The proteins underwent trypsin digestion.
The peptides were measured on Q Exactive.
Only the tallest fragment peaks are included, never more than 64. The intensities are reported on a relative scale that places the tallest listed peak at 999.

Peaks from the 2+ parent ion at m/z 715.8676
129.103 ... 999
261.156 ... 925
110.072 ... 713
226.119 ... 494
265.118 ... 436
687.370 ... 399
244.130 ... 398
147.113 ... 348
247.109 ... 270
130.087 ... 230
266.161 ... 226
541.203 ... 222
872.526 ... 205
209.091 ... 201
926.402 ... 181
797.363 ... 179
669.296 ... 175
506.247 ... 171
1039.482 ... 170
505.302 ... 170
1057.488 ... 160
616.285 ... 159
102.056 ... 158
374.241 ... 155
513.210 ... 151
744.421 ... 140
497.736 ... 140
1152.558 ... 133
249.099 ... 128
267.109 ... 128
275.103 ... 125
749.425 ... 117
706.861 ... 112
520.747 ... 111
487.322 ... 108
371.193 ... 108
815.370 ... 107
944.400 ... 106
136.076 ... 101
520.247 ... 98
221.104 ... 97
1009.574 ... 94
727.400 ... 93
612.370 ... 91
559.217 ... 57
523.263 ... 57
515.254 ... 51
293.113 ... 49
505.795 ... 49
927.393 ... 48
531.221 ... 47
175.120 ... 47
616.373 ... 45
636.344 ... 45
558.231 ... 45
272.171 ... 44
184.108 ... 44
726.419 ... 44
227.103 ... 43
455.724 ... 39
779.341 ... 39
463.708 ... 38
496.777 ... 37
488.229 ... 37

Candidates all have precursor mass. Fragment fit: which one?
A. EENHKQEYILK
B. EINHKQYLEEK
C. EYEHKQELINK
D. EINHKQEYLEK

C, i.e. EYEHKQELINK. Match counts for b and y ions: 1 for A, 1 for B, 14 for C and 1 for D.

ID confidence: 99%
Peak assignments: 102.056 is a1 | 110.072 is imm. H | 129.103 is y1-18 | 130.087 is y1-17 | 136.076 is imm. Y | 147.113 is y1 | 244.130 is y2-17 | 249.099 is int EH-18 | 261.156 is y2 | 265.118 is a2 | 266.161 is int HK | 267.109 is int EH | 275.103 is b2-18 | 293.113 is b2 | 371.193 is int QEL | 374.241 is y3 | 463.708 is b7-18^2+ | 487.322 is y4 | 496.777 is y8-17^2+ | 505.302 is y8^2+ | 520.247 is b8-18^2+ | 520.747 is b8-17^2+ | 523.263 is int EHKQ | 531.221 is a4 | 541.203 is b4-18 | 559.217 is b4 | 616.373 is y5 | 669.296 is b5-18 | 706.861 is prec-18^2+ | 726.419 is y6-18 | 727.400 is y6-17 | 744.421 is y6 | 797.363 is b6-18 | 815.370 is b6 | 872.526 is y7 | 926.402 is b7-18 | 927.393 is b7-17 | 944.400 is b7 | 1009.574 is y8 | 1039.482 is b8-18 | 1057.488 is b8 | 1152.558 is b9-18